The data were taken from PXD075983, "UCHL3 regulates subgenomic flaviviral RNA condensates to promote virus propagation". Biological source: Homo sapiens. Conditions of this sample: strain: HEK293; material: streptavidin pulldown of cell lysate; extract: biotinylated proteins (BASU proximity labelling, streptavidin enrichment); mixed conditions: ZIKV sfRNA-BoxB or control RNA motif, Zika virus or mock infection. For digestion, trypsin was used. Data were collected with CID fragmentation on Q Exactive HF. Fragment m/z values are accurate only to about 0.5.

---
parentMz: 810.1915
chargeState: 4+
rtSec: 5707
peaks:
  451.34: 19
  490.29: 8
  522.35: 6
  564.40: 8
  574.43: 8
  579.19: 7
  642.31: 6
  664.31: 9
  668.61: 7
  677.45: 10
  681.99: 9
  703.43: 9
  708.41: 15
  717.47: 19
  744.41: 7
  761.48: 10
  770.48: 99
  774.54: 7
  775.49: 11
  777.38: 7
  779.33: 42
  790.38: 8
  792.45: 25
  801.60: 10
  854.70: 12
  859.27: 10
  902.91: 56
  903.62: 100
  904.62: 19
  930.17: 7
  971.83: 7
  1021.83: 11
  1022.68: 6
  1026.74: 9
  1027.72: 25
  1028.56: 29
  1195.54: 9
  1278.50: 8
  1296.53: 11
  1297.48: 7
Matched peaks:
451.34  y1
564.40  y2
664.31  b3
668.61  y6^2
677.45  y3
681.99  y12^3
708.41  b10-H2O^2
717.47  b10^2
761.48  y7^2
779.33  b15^3
801.60  y15^3
854.70  y9^2 or b17^3
859.27  b13^2 or y17^3
902.91  y10^2
903.62  y5
904.62  y5+i
971.83  y11^2
1195.54  b8
1278.50  b9-H2O
1296.53  b9
1297.48  b9+i
Interpretation: [TMTpro]-EDDTATEETHPVSWK[TMTpro]PEIIK[TMTpro] (confidence 0.99)
Calculated monoisotopic mass: 3236.7387 Da
Precursor error: -0.5 ppm
Matched intensity: 57%
Bond coverage: 11 of 19
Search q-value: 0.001
Stretches of unproven order: E1-D3, T4-A5, T6-E8, P11-S13, P16-E17